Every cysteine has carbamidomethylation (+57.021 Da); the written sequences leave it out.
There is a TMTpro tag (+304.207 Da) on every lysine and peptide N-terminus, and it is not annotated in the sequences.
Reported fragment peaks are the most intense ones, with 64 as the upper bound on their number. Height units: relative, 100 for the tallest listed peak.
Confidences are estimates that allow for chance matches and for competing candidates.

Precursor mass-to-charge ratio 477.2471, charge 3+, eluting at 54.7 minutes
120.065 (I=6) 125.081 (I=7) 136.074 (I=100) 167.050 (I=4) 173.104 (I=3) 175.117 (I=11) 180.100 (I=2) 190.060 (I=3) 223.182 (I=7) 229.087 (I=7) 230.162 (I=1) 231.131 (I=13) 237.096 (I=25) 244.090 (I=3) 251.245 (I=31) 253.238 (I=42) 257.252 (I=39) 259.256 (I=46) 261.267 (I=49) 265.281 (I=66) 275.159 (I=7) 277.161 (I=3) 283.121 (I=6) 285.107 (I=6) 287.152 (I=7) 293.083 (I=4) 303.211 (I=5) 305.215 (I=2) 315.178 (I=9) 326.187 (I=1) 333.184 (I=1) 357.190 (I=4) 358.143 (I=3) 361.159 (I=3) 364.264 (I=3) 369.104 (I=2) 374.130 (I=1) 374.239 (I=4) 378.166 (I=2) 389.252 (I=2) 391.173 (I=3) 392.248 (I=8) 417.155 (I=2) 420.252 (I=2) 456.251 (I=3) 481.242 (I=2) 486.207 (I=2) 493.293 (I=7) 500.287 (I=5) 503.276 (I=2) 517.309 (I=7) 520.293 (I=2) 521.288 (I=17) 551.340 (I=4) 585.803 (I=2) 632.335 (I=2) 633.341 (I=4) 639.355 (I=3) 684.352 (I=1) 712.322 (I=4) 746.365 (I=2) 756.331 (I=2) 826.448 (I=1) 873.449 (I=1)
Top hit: SEYNDQLTR (99%)
Mods: only the fixed ones
Elemental formula: C54[13C]7H97N15[15N]2O22
Share of listed intensity explained: 27%
From protein: Carnitine O-palmitoyltransferase 2, mitochondrial (Cpt2, G3GTN3)
Protein positions: 144-152
Organism: Cricetulus griseus
Fragment annotation: 136.074 [Y immonium], 175.117 [y1], 305.215 [cleaved tag], 389.252 [y3], 392.248 [b1], 493.293 [a2], 500.287 [y4-NH3], 503.276 [b2-H2O], 517.309 [y4], 521.288 [b2], 632.335 [y5], 684.352 [b3], 746.365 [y6]

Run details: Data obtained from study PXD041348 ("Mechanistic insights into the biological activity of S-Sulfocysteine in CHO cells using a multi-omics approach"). Material from Cricetulus griseus was analysed. Experimental condition: run type: fraction series; strain: CHO-K1 GS; material: cells; extract: tryptic peptides, high pH reversed-phase fraction; fraction: fraction 1. Proteolysis was carried out with trypsin. The spectra were recorded on timsTOF Pro.